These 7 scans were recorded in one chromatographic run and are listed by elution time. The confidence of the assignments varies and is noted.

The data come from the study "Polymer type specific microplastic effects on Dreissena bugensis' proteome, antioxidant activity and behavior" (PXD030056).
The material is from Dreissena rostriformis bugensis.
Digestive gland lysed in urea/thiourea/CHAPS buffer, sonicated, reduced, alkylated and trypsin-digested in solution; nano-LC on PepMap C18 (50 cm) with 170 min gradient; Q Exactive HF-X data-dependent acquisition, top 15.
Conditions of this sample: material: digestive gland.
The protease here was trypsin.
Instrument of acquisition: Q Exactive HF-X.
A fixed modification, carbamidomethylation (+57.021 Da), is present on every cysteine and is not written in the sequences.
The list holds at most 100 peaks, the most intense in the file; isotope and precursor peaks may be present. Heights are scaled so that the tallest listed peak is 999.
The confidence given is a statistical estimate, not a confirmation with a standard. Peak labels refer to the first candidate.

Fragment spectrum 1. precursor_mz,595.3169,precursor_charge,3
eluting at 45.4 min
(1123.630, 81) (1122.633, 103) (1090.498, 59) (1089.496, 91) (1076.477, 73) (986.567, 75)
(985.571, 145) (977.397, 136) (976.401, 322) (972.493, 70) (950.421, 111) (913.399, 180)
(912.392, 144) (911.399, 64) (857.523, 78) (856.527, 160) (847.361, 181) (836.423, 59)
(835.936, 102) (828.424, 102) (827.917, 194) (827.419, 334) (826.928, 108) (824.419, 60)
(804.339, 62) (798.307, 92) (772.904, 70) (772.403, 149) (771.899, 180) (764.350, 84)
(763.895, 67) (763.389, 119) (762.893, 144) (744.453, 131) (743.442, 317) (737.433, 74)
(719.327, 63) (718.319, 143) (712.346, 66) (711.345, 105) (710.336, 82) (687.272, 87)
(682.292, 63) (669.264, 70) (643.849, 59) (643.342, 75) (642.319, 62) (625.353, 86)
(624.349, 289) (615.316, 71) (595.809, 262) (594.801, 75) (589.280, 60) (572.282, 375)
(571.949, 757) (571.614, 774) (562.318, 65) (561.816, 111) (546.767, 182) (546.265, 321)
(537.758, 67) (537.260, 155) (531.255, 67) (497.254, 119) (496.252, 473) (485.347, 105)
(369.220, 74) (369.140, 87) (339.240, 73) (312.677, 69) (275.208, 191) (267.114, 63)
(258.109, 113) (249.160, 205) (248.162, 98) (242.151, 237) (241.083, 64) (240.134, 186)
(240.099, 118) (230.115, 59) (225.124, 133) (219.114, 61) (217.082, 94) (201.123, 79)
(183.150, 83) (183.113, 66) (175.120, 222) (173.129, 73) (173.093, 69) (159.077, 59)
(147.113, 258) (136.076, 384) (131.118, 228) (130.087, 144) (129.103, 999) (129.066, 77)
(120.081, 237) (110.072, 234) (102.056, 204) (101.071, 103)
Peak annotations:
101.071: imm(Q)
102.056: imm(E)
110.072: imm(H)
129.103: y1-H2O
130.087: y1-NH3
136.076: imm(Y)
147.113: y1
225.124: b2-NH3
242.151: b2
275.208: y2
339.240: internal PIK
485.347: y4
561.816: y11^2
562.318: y11^2 iso1
643.342: y12^2
643.849: y12^2 iso1
743.442: y8
762.893: y14-H2O^2
763.389: y14-H2O^2 iso1
763.895: y14-H2O^2 iso2
771.899: y14^2
772.403: y14^2 iso1
772.904: y14^2 iso2
826.928: y15-H2O^2
827.419: y15-NH3^2
827.917: y15-NH3^2 iso1
828.424: y15-NH3^2 iso2
835.936: y15^2
856.527: y9
857.523: y9 iso1
911.399: b7-NH3
985.571: y10
986.567: y10 iso1
1122.633: y11
1123.630: y11 iso1
Best candidate: IQQQ[Deamidated]YHEIGGGSPIKK - possible, 55%; IQQ[Deamidated]QYHEIGGGSPIKK - possible, 40%
The doubt is over which residue is modified.
Observed mass: 1782.929 Da

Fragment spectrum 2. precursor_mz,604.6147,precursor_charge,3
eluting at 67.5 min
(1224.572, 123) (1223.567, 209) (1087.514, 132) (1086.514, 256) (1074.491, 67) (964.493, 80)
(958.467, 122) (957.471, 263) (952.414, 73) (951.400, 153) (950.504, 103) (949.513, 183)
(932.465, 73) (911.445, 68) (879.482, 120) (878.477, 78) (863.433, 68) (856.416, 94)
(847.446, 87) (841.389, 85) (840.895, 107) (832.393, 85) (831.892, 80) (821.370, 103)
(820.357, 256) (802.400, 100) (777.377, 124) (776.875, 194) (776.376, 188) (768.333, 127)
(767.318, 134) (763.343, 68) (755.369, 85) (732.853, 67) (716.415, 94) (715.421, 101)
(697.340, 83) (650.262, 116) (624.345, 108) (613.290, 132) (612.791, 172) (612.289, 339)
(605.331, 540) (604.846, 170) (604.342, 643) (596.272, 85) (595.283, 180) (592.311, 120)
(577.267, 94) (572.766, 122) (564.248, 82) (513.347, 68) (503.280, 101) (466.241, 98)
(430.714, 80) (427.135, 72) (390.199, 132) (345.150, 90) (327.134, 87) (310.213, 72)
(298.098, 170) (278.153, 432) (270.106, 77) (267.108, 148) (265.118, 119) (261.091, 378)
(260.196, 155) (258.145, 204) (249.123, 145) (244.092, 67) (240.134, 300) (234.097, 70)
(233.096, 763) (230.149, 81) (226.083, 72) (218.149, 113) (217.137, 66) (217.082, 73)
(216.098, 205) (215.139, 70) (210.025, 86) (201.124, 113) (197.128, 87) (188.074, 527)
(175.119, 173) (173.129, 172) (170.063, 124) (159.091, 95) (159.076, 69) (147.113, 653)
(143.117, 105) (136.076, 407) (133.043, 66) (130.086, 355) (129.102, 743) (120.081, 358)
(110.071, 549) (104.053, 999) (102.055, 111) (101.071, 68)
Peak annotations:
102.055: imm(E)
104.053: imm(M)
110.071: imm(H)
129.102: y1-H2O
130.086: y1-NH3
136.076: imm(Y)
147.113: y1
159.076: internal SA
173.129: internal SI-CO
201.124: internal SI
216.098: internal SAG
217.082: internal ES
233.096: a2
234.097: a2 iso1
261.091: b2
265.118: internal TY
267.108: internal HE
278.153: y2
592.311: y5
612.289: y10^2
612.791: y10^2 iso1
613.290: y10^2 iso2
697.340: y12^2
732.853: y13^2
755.369: y6
776.376: y14^2
776.875: y14^2 iso1
777.377: y14^2 iso2
831.892: y15-H2O^2
832.393: y15-H2O^2 iso1
840.895: y15^2
841.389: y15^2 iso1
856.416: y7
957.471: y8
958.467: y8 iso1
1086.514: y9
1087.514: y9 iso1
1223.567: y10
1224.572: y10 iso1
Best candidate: MESAGIHETTYNSIMK - confident, 99%
Monoisotopic mass: 1810.8230 Da
Precursor mass error: -0.4 ppm
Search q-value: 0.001
Observed mass: 1810.822 Da
Order not fixed by the main ion series: G5-I6, N12-I14

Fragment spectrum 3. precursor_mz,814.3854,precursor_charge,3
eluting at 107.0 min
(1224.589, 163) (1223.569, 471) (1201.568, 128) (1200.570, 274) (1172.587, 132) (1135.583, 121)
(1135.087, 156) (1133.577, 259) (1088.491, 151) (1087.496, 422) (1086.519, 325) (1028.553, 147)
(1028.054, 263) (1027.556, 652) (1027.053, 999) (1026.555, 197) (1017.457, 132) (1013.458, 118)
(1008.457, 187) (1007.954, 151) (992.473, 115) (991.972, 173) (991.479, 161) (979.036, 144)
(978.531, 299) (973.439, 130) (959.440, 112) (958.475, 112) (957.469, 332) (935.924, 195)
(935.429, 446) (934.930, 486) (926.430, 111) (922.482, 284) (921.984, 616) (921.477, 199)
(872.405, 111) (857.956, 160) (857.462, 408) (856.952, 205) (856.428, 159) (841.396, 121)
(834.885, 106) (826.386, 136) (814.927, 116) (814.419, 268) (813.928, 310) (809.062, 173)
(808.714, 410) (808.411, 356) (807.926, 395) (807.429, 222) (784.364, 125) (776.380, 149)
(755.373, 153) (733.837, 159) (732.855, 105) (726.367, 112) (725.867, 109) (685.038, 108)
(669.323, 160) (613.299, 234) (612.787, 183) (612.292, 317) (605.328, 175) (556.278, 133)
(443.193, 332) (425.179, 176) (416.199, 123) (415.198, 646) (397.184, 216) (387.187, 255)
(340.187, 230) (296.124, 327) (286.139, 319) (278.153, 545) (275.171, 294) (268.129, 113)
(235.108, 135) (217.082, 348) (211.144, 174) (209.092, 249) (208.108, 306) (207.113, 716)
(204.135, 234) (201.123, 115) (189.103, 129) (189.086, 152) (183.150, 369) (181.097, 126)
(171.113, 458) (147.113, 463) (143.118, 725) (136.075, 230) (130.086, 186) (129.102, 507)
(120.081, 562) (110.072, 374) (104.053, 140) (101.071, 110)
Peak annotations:
101.071: a1
104.053: imm(M)
110.072: imm(H)
120.081: imm(F)
129.102: y1-H2O
130.086: y1-NH3
136.075: imm(Y)
147.113: y1
208.108: b2-H2O
209.092: b2-NH3
278.153: y2
296.124: b3-NH3
443.193: b4-NH3
556.278: b5-NH3
612.292: y10^2
612.787: y10^2 iso1
669.323: b13-H2O^2
732.855: y13^2
733.837: b14-H2O^2
755.373: y6
776.380: y14^2
784.364: b15-H2O^2
808.714: parent-NH3^3
834.885: b16-H2O^2
856.428: y7
872.405: b8-H2O
934.930: y17^2
935.429: y17^2 iso1
935.924: y17^2 iso2
957.469: y8
958.475: y8 iso1
959.440: b9-H2O
973.439: b18-H2O^2
991.479: y18^2
991.972: y18^2 iso1
992.473: y18^2 iso2
1086.519: y9
1087.496: b11-H2O
1088.491: b11-H2O iso1
1200.570: b12-H2O
1201.568: b12-H2O iso1
1223.569: y10
Best candidate: QPSFLGMESAGIHETTYNSIMK - confident, 99%
Monoisotopic mass: 2440.1403 Da
Precursor mass error: -2.4 ppm
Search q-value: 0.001
Observed mass: 2440.134 Da
Order not fixed by the main ion series: Q1-F4, G6-E8, A10-I12, Y17-I20

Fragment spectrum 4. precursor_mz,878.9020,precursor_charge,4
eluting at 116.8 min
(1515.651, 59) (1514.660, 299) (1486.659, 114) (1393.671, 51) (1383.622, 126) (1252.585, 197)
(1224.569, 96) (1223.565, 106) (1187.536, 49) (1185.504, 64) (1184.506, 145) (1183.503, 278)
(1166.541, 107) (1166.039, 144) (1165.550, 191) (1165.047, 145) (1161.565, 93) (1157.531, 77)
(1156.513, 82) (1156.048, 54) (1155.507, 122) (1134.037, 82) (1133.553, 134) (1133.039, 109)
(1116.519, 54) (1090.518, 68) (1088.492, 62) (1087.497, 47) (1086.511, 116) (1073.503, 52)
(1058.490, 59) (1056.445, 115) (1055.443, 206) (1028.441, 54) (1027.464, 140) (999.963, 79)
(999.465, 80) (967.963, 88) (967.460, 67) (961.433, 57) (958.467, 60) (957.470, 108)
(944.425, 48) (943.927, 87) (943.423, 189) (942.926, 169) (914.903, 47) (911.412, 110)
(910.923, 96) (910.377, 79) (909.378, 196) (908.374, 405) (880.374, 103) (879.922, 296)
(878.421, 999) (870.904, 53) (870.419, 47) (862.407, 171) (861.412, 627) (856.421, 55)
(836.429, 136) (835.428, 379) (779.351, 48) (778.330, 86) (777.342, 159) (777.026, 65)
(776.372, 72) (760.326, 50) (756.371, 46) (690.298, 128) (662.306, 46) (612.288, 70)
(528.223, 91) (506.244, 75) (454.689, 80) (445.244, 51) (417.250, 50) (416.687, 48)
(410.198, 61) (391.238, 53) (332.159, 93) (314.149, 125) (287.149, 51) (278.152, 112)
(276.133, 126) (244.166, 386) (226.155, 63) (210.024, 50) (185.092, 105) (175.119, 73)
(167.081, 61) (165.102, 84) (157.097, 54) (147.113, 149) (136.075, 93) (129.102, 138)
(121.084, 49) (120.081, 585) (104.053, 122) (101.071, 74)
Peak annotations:
101.071: imm(Q)
104.053: imm(M)
120.081: imm(F)
121.084: imm(F) iso1
129.102: y1-H2O
136.075: imm(Y)
147.113: y1
157.097: internal PS-CO
167.081: internal PS-H2O
185.092: internal PS
276.133: internal FQ
278.152: y2
287.149: b2-NH3
314.149: internal PSF-H2O
332.159: internal PSF
391.238: y3
445.244: internal PSFL
454.689: b7^2
528.223: b8^2
612.288: y10^2
662.306: a5
690.298: b5
776.372: y14^2
777.026: y21^3
777.342: b6
856.421: y7
880.374: a7
908.374: b7
909.378: b7 iso1
910.377: b7 iso2
910.923: y17-CH4SO^2
942.926: y17^2
943.423: y17^2 iso1
943.927: y17^2 iso2
944.425: y17^2 iso3
957.470: y8
958.467: y8 iso1
999.465: y18^2
999.963: y18^2 iso1
1055.443: b8
1056.445: b8 iso1
1086.511: y9
1116.519: y20^2
1133.039: y21-CH4SO^2
1155.507: a9
1156.048: y21-H2O^2
1156.513: a9 iso1
1165.047: y21^2
1165.550: y21^2 iso1
1183.503: b9
1184.506: b9 iso1
1185.504: b9 iso2
1223.565: y10
1224.569: y10 iso1
1393.671: y12
1486.659: a12
1514.660: b12
1515.651: b12 iso1
Best candidate: FRCPESMFQPSFLGM[Oxidation]ESAGIHETTYNSIMK as its M+1 isotope - confident, 99%
Monoisotopic mass: 3510.5717 Da
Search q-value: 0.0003
Observed mass: 3511.579 Da (M+1 peak)
Order not fixed by the main ion series: F1-E5, S11-F12, G14-E16, S17-A18, G19-I20, T24-S27

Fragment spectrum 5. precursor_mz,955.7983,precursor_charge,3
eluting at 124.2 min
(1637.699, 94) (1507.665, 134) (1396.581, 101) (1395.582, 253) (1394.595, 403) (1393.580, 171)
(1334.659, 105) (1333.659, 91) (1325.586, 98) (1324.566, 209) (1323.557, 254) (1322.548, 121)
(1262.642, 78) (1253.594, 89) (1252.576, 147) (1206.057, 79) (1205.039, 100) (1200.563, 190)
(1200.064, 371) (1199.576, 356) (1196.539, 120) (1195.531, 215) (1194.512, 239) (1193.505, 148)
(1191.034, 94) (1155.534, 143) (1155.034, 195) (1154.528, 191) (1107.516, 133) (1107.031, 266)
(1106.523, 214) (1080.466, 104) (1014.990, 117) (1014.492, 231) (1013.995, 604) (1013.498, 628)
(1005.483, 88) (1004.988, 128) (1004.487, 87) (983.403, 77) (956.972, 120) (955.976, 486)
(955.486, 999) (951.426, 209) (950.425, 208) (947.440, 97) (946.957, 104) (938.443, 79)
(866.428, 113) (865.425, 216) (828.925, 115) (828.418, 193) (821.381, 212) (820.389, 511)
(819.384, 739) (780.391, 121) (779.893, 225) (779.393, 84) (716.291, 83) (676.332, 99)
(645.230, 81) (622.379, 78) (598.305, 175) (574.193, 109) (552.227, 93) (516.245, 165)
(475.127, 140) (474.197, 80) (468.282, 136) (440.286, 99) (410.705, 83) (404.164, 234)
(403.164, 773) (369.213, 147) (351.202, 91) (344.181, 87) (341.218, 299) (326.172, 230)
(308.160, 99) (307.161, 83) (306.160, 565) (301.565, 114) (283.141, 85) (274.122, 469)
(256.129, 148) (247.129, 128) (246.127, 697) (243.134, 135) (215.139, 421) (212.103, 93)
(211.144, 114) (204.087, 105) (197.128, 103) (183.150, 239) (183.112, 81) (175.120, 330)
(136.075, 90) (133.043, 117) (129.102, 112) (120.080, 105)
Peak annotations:
120.080: imm(F)
136.075: imm(Y)
175.120: y1
256.129: b3
341.218: a4
351.202: b4-H2O
369.213: b4
440.286: a5
468.282: b5
598.305: y5
828.418: y14^2
828.925: y14^2 iso1
1004.487: y18-H2O^2
1004.988: y18-NH3^2
1005.483: y18-NH3^2 iso1
1013.498: y18^2
1013.995: y18^2 iso1
1014.492: y18^2 iso2
1014.990: y18^2 iso3
1106.523: y20^2
1107.031: y20^2 iso1
1191.034: y21-NH3^2
1199.576: y21^2
1262.642: y10
Best candidate: TGPIVWGEPGTN[Deamidated]GQHAFYQLIHQGTR - probable, 90%
Monoisotopic mass: 2864.3994 Da
Precursor mass error: -9.2 ppm
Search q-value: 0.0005
Observed mass: 2864.373 Da
Order not fixed by the main ion series: T1-P3, G7-E8, P9-N12, G13-A16, F17-I21, H22-T25

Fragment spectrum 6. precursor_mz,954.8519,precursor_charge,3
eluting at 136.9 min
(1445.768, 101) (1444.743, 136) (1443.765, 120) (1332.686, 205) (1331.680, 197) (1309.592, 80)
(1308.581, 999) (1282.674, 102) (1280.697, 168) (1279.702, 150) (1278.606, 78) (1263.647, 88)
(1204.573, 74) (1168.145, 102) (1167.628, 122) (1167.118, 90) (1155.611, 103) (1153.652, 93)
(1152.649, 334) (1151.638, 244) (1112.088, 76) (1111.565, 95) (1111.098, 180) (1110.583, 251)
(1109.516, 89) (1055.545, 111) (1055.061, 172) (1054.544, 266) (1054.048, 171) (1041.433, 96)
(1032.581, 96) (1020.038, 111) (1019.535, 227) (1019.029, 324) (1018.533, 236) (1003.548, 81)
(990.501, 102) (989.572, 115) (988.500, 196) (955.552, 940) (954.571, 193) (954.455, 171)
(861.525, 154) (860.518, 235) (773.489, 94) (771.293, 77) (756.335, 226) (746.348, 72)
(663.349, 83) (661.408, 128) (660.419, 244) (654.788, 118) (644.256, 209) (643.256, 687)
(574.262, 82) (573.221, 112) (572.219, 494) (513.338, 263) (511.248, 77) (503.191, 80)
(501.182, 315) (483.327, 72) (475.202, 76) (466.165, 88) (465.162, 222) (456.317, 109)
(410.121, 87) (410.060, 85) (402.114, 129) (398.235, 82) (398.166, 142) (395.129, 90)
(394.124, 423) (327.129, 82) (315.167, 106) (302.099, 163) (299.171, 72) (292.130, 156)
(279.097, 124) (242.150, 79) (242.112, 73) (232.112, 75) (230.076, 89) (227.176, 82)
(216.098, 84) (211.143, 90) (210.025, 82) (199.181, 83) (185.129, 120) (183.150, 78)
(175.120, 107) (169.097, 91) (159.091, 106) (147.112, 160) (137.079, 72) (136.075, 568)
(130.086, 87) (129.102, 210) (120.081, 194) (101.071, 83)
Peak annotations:
101.071: imm(Q)
120.081: imm(F)
136.075: imm(Y)
137.079: imm(Y) iso1
175.120: y1
185.129: b2
299.171: b3
511.248: b5-NH3
988.500: y9
1018.533: y19^2
1019.029: y19^2 iso1
1019.535: y19^2 iso2
1020.038: y19^2 iso3
1054.048: y20^2
1054.544: y20^2 iso1
1110.583: y21^2
1167.118: y22^2
1167.628: y22^2 iso1
1331.680: y13
1332.686: y13 iso1
1444.743: y14
Best candidate: LANTQLIAPAYFILGGTKPGEGCVITR as its M+2 isotope - probable, 85%
Monoisotopic mass: 2859.5317 Da
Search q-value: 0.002
Observed mass: 2861.534 Da (M+2 peak)
Order not fixed by the main ion series: L1-A2, T4-Q5, P9-I13, G15-K18, P19-T26

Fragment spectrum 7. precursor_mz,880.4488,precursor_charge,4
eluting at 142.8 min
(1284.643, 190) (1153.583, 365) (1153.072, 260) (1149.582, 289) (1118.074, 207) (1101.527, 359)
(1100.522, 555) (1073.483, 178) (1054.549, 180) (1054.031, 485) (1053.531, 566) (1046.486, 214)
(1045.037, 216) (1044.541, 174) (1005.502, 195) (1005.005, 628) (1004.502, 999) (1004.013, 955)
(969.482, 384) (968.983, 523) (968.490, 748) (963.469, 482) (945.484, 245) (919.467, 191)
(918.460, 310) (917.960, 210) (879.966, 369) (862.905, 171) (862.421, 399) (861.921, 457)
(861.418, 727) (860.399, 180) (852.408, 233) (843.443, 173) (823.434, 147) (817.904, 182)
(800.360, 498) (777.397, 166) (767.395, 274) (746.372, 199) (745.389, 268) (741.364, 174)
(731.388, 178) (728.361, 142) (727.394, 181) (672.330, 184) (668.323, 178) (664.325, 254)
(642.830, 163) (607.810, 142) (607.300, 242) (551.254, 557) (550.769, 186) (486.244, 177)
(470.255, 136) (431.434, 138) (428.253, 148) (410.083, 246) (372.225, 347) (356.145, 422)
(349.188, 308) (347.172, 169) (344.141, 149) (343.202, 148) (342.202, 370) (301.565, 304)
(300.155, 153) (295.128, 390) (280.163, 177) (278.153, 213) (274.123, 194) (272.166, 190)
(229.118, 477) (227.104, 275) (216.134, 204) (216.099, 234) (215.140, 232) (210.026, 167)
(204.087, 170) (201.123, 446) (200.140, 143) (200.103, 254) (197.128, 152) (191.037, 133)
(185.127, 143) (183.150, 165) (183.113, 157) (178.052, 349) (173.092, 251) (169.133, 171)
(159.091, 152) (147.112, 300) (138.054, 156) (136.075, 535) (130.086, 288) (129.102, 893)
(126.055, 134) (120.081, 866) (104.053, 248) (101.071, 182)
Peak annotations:
101.071: imm(Q)
104.053: imm(M)
129.102: y1-H2O
130.086: y1-NH3
147.112: y1
278.153: y2
300.155: internal TTP
347.172: b3
349.188: y3
356.145: internal PEE
372.225: internal KSVG
486.244: b9^2
550.769: b10^2
551.254: y5
607.300: b11^2
642.830: b12^2
664.325: y6
668.323: internal PEEIAQ
727.394: b7-H2O
728.361: b7-NH3
745.389: b7
817.904: y16^2
852.408: y17-H2O^2
861.418: y17^2
861.921: y17^2 iso1
862.421: y17^2 iso2
917.960: y18^2
918.460: y18^2 iso1
945.484: y9-H2O
963.469: y9
968.490: y19^2
968.983: y19^2 iso1
969.482: y19^2 iso2
1004.013: y20^2
1044.541: y10-H2O
1053.531: y21^2
1054.031: y21^2 iso1
1054.549: b21-H2O^2
1100.522: b10
1101.527: b10 iso1
1149.582: y11
1153.072: y23^2
1153.583: y23^2 iso1
1284.643: b12
Best candidate: MSKPVTTPEEIAQVATISANGDKSVGELISDAMK as its M+1 isotope - confident, 98%
Monoisotopic mass: 3516.7692 Da
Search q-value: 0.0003
Observed mass: 3517.766 Da (M+1 peak)
Order not fixed by the main ion series: M1-K3, P4-T7, P8-E9, A19-K23, S24-V25, G26-L28, S30-D31